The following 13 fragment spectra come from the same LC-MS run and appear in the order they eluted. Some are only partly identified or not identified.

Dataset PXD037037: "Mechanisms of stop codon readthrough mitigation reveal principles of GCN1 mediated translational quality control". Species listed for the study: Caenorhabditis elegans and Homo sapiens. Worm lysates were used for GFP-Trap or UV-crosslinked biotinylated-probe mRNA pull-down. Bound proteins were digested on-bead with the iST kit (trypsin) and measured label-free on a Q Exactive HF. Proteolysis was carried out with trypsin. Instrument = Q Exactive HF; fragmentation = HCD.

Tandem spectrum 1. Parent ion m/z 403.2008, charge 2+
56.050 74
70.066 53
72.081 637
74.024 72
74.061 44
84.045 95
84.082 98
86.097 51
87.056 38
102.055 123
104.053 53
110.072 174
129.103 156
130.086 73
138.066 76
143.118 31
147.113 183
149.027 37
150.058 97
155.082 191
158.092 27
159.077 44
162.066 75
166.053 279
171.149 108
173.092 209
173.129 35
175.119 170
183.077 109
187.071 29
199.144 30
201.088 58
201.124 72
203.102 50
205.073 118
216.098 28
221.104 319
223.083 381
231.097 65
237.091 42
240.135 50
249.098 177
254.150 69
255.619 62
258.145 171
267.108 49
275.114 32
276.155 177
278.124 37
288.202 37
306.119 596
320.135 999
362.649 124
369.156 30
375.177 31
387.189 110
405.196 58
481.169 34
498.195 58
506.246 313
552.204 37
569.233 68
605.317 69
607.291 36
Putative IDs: {"EAVTEEK": "strong"}
Bonds covered: 5 of 6
Observed mass: 804.387 Da
Assigned peaks:
147.11 → y1
276.16 → y2
405.20 → y3
506.25 → y4
605.32 → y5
201.09 → b2
129.10 → y1-18
130.09 → y1-17
258.15 → y2-18
387.19 → y3-18
183.08 → b2-18
102.06 → a1
173.09 → a2
72.08 → imm V
74.06 → imm T
84.05 → imm E-18
84.08 → imm K-17

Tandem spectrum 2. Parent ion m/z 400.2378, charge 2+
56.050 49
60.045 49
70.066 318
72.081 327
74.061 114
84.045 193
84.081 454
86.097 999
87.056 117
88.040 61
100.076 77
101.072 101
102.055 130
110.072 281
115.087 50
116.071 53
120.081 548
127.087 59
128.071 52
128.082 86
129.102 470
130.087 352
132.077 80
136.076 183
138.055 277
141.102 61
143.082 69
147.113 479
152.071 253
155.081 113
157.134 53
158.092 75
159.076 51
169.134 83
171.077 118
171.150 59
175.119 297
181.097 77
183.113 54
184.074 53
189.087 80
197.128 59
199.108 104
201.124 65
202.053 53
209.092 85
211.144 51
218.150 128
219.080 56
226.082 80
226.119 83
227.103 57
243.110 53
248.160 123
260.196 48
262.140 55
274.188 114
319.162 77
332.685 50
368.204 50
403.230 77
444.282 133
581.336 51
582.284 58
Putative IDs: unknown
Observed mass: 798.461 Da

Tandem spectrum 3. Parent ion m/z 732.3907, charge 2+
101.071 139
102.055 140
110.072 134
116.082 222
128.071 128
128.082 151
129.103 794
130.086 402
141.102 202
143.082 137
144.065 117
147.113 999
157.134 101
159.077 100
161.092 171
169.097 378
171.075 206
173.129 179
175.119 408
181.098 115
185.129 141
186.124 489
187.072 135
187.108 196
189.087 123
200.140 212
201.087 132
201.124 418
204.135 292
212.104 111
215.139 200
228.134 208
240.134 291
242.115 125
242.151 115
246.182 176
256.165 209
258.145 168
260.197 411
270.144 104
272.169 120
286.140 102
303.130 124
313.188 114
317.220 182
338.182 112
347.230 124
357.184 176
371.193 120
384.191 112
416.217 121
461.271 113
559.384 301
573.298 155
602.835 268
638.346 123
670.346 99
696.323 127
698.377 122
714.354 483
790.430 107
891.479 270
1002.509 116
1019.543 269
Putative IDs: none found
Observed mass: 1462.767 Da

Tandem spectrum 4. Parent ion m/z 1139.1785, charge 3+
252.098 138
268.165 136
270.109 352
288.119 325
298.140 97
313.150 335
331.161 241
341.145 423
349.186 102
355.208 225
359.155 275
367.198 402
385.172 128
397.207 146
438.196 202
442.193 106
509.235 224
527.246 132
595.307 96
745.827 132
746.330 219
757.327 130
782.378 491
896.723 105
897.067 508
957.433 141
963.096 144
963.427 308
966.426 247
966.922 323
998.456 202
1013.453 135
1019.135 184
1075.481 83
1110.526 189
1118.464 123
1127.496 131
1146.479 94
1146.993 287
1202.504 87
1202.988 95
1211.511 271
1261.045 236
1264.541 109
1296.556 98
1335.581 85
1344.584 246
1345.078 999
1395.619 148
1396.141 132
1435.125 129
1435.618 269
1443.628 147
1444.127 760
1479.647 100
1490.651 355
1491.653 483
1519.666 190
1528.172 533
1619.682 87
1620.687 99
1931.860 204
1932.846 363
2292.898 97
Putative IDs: unidentified
Observed mass: 3414.514 Da

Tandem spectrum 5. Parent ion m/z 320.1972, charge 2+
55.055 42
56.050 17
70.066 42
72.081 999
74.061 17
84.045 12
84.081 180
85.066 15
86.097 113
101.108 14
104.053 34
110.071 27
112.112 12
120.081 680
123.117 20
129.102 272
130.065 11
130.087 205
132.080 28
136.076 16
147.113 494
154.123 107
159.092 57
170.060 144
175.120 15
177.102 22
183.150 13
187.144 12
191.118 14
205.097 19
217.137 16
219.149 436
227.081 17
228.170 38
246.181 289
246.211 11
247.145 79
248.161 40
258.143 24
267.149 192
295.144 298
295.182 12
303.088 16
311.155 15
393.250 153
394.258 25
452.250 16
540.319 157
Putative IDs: unidentified
Observed mass: 638.380 Da

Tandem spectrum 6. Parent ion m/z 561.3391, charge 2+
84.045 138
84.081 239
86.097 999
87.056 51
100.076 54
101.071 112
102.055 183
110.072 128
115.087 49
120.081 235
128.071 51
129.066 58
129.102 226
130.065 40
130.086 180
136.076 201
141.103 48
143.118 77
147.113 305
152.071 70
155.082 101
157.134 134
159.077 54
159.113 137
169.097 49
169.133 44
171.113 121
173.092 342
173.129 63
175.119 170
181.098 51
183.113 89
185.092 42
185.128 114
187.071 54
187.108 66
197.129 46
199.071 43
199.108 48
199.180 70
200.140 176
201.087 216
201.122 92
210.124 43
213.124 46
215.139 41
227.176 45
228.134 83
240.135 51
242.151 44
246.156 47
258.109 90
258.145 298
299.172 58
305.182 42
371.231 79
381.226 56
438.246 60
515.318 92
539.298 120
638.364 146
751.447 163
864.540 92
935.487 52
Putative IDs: {"LGSLNKFKSK": "weak"}
Observed mass: 1120.664 Da
Assigned peaks:
147.11 → y1
751.45 → y6
171.11 → b2
258.15 → b3
371.23 → b4
129.10 → y1-18
130.09 → y1-17
240.14 → b3-18
143.12 → a2
84.08 → imm K-17
86.10 → imm L/I
87.06 → imm N
120.08 → imm F

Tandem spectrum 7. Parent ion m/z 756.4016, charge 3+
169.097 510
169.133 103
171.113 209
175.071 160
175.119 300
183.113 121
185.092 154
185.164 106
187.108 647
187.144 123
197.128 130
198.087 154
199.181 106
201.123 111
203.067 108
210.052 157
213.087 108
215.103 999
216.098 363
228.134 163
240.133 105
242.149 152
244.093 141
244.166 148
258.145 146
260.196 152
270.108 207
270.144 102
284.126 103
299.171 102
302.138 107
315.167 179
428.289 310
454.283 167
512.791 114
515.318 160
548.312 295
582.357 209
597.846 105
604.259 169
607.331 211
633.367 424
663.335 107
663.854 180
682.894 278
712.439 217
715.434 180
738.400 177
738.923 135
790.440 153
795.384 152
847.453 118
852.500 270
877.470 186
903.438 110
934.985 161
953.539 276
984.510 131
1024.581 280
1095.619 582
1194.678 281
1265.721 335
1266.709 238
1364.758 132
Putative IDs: no reliable match
Observed mass: 2266.183 Da

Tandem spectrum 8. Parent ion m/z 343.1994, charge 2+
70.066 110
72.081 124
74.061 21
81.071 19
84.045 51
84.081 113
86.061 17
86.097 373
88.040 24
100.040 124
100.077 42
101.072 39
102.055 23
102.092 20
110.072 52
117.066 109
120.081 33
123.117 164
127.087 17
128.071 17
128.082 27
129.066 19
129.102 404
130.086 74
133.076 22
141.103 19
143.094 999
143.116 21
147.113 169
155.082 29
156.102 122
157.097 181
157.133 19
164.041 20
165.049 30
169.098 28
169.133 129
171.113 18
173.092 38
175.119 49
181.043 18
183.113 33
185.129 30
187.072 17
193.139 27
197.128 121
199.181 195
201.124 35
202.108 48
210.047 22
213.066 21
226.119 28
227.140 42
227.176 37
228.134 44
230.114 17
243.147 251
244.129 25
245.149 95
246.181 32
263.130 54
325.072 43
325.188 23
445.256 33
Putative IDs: unidentified
Observed mass: 684.384 Da

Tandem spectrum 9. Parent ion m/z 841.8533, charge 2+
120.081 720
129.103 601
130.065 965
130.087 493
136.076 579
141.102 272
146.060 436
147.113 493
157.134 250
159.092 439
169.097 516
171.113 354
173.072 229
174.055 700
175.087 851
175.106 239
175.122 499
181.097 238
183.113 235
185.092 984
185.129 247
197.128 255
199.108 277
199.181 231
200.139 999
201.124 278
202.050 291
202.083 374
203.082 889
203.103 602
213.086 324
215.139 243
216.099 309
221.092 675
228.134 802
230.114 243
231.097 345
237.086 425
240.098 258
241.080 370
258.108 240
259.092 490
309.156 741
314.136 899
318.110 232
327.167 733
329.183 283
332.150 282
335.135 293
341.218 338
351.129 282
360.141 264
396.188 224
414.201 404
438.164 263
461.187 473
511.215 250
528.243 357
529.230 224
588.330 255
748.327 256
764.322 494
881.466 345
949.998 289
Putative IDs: not identified
Observed mass: 1681.692 Da

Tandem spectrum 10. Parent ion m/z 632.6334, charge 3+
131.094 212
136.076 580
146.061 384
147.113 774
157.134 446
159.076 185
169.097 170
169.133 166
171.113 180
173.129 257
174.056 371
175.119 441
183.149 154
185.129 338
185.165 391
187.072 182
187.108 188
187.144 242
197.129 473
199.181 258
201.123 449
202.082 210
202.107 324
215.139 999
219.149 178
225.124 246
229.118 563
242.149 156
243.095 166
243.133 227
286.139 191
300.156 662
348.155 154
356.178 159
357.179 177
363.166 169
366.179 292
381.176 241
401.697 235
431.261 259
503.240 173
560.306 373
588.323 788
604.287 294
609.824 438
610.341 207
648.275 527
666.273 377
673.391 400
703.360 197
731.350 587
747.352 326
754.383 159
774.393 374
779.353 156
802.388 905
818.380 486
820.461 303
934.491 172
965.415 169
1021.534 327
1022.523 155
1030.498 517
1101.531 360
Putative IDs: none found
Observed mass: 1894.878 Da

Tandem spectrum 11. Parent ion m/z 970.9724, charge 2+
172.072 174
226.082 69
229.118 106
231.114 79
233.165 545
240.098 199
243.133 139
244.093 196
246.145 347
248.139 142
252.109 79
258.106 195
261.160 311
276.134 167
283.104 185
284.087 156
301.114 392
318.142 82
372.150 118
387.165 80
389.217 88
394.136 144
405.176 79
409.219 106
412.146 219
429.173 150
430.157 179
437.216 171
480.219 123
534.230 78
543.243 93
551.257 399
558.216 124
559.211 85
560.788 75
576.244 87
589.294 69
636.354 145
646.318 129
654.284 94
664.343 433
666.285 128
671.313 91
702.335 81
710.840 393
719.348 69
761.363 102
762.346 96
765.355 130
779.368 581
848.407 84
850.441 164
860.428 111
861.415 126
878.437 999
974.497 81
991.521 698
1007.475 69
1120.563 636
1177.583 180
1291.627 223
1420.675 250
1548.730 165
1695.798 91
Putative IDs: no confident match
Observed mass: 1939.930 Da

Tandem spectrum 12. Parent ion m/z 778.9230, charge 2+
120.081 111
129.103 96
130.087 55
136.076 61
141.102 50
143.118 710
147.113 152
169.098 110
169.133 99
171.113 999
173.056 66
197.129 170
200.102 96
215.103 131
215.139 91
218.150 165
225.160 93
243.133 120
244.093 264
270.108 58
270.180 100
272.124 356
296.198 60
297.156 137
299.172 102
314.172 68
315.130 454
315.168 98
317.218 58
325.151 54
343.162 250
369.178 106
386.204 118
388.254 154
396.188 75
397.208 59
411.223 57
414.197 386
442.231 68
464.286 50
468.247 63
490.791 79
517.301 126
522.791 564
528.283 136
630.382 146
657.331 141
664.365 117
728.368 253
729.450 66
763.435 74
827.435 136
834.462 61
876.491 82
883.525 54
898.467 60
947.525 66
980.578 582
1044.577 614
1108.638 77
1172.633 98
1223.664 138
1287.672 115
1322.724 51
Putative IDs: none found
Observed mass: 1555.831 Da

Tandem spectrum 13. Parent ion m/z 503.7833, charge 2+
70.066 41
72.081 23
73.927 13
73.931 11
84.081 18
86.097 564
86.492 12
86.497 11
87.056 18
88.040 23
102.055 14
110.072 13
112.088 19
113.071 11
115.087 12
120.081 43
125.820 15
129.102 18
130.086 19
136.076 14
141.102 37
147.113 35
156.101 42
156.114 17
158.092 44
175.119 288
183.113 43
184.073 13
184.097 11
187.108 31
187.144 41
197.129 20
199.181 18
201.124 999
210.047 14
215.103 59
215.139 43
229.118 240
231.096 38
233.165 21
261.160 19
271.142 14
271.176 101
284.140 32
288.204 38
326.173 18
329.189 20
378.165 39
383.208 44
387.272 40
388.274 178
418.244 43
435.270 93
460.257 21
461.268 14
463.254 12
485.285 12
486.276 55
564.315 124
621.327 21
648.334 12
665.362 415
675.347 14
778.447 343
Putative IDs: {"DIITEFLR": "strong"}
Bonds covered: 6 of 7
Observed mass: 1005.552 Da
Assigned peaks:
175.12 → y1
288.20 → y2
435.27 → y3
564.32 → y4
665.36 → y5
778.45 → y6
229.12 → b2
158.09 → y1-17
271.18 → y2-17
418.24 → y3-17
648.33 → y5-17
88.04 → a1
201.12 → a2
187.14 → internal IT-28
197.13 → internal IT-18
215.14 → internal IT
231.10 → internal TE
233.17 → internal FL-28
261.16 → internal FL
378.17 → internal TEF
86.10 → imm L/I
102.06 → imm E
112.09 → imm R-17
120.08 → imm F